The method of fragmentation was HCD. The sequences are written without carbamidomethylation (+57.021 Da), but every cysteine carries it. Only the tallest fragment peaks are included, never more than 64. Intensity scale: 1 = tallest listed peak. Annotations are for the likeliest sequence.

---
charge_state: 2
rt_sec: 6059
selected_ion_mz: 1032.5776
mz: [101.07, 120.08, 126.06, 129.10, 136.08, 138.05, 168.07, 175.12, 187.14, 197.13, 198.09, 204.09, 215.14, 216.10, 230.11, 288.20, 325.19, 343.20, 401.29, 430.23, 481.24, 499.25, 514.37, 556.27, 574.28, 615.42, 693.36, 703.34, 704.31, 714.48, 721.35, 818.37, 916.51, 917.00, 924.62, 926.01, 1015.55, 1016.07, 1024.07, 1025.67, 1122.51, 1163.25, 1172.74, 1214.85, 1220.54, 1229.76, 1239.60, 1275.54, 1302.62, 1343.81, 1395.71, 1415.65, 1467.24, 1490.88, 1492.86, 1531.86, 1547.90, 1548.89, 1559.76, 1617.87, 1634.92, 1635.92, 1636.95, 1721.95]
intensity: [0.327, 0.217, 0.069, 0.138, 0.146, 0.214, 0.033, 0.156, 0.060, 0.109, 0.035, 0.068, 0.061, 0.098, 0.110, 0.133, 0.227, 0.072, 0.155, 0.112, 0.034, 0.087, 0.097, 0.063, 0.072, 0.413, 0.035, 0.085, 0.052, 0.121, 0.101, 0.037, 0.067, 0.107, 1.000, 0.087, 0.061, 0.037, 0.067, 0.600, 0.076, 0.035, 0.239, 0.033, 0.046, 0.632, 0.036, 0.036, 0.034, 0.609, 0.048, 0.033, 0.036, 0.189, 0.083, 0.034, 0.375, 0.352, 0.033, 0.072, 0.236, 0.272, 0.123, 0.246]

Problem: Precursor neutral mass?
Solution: It is 2063.141 Da, since (m/z − 1.00728) × 2 gives that value.

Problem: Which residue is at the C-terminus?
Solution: Arginine, symbol R.

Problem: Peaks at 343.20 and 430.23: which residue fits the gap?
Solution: The distance between the peaks is 87.03, which fits the residue mass of serine (S), 87.03.

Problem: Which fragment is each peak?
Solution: {"101.07": "imm Q", "120.08": "imm F", "175.12": "y1", "187.14": "a2", "197.13": "b2-H2O", "198.09": "int. QS-H2O", "215.14": "b2", "216.10": "int. QS", "230.11": "int. TQ", "288.20": "y2", "325.19": "b3-H2O", "343.20": "b3", "401.29": "y3", "430.23": "b4", "499.25": "b5-H2O", "514.37": "y4", "556.27": "b6-H2O", "574.28": "b6", "615.42": "y5", "693.36": "a7", "703.34": "b7-H2O", "704.31": "b7-NH3", "714.48": "y6", "721.35": "b7", "818.37": "b8-NH3", "916.51": "y17-H2O^2+", "917.00": "y17-NH3^2+", "924.62": "y8", "1024.07": "precursor-NH3^2+", "1025.67": "y9", "1122.51": "b11-H2O", "1172.74": "y10", "1220.54": "b12-NH3", "1229.76": "y11", "1343.81": "y12", "1490.88": "y13", "1547.90": "y14", "1634.92": "y15", "1635.92": "y15 isotope", "1721.95": "y16"}

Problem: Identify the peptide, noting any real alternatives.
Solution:
1. LTQSSGFNGFTPLVTLLLR | 0.99

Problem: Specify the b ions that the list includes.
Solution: b2, b3, b4, b6 and b7.

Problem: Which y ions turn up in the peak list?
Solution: y1, y2, y3, y4, y5, y6, y8, y9, y10, y11, y12, y13, y14, y15 and y16.